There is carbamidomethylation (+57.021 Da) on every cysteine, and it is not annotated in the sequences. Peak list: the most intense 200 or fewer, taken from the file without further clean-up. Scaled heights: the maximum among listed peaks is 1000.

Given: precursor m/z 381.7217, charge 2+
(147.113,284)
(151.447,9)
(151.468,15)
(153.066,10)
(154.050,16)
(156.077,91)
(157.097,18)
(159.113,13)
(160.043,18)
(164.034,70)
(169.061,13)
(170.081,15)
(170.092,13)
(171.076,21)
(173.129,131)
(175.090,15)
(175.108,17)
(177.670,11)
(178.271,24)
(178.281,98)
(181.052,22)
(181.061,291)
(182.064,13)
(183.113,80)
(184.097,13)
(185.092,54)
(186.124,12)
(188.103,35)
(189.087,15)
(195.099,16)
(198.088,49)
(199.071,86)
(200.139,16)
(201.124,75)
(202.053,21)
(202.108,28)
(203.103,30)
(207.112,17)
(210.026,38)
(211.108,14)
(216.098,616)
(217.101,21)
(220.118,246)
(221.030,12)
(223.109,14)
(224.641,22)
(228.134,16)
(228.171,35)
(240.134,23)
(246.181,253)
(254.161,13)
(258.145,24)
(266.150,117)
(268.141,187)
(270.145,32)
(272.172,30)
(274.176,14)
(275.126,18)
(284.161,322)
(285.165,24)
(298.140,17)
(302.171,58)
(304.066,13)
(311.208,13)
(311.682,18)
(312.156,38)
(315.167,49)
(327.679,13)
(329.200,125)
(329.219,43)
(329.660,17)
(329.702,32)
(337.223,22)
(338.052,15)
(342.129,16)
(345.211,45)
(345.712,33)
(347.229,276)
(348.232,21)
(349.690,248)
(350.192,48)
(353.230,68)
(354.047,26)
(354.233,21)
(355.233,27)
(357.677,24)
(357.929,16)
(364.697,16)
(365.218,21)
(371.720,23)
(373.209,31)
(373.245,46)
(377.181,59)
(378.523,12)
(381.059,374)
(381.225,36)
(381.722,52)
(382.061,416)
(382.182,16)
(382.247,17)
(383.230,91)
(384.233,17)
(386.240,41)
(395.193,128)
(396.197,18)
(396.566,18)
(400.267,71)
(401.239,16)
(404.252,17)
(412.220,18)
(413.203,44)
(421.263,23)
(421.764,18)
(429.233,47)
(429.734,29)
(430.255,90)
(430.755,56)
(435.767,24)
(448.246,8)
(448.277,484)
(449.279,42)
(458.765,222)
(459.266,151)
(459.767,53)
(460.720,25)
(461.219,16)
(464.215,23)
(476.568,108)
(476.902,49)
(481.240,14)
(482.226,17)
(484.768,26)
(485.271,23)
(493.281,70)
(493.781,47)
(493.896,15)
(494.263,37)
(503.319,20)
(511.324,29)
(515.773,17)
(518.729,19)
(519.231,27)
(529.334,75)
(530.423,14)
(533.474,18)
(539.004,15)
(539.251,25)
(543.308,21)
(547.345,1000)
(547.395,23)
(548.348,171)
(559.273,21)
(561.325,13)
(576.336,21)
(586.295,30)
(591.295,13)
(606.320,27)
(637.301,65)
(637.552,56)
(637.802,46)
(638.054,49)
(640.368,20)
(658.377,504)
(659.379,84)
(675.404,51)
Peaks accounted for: y1 = 147.113, internal VT-CO = 173.129, internal TT-CO = 175.108, internal VT-H2O = 183.113, internal TT-H2O = 185.092, a2 = 188.103, b2-H2O = 198.088, b2-NH3 = 199.071, internal QV-CO = 200.139, internal VT = 201.124, internal TT = 203.103, b2 = 216.098, b2 M+1 = 217.101, y4++ = 224.641, internal QV = 228.134, y2-H2O = 228.171, y2 = 246.181, y5++ = 274.176, internal VTT-H2O = 284.161, internal VTT-H2O M+1 = 285.165, b3-NH3 = 298.140, internal VTT = 302.171, b3 = 315.167, y6-H2O++ = 329.200, y3-H2O = 329.219, y6-H2O++ M+1 = 329.702, y3 = 347.229, y3 M+1 = 348.232, prec-NH3++ = 373.209, prec++ = 381.722, internal VTTV = 401.239, y4 = 448.277, y4 M+1 = 449.279, y5-H2O = 529.334, y5 = 547.345, y5 M+1 = 548.348, y6-NH3 = 658.377, y6-NH3 M+1 = 659.379, y6 = 675.404
Possible sequences:
- SQVTTVK | almost certain, 99%
PTMs: none; Theoretical neutral mass: 761.4283 Da; Precursor error: +0.7 ppm; Matched intensity: 48%; Bonds covered: 6 of 6; Precursor neutral mass: 761.429 Da; Order not shown by the fragments: none

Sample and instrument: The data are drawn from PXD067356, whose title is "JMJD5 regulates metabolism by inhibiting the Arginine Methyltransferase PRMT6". Organisms in this study: Homo sapiens and Mus musculus. Experimental condition: genotype: JMJD5 catalytically dead mutant. Enzymatic digestion was performed using trypsin. MS instrument: Orbitrap Fusion Lumos | fragmentation: HCD.